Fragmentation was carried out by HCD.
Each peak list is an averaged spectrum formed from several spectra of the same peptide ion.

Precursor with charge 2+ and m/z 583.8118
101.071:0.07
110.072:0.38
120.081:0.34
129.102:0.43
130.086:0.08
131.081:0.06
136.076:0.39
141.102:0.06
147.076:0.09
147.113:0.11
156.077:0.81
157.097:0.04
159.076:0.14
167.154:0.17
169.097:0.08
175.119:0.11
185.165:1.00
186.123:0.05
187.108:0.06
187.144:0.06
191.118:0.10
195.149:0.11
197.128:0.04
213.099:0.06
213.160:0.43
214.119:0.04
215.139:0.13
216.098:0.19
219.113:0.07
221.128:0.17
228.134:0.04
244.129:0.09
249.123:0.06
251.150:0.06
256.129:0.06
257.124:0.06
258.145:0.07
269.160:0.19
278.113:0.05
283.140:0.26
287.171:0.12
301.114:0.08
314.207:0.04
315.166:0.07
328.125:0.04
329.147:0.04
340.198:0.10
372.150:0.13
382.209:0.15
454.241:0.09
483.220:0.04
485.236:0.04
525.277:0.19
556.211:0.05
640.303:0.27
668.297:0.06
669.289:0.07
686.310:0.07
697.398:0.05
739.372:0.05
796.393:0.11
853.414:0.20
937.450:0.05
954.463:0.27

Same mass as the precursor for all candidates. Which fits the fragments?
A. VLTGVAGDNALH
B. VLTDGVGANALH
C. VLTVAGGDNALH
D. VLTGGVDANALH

Option D: VLTGGVDANALH. b and y ions with a match: 9 for A, 9 for B, 8 for C and 12 for D.

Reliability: secure
Fragment matches:
110.072: Imm-H
129.102: int GV-CO
131.081: int TG-CO
156.077: y(1)
157.097: int GV
159.076: int TG
185.165: a(2)
187.144: int LT-CO
195.149: b(2)-H2O
197.128: int LT-H2O
213.160: b(2)
214.119: int GGV
215.139: int LT
216.098: int TGG
251.150: y(2)-H2O
257.124: int ANA
269.160: y(2)
301.114: int DAN
314.207: b(3)
315.166: int TGGV
329.147: int GGVD
340.198: y(3)
372.150: int DANA
454.241: y(4)
525.277: y(5)
640.303: y(6)
739.372: y(7)
796.393: y(8)
853.414: y(9)
954.463: y(10)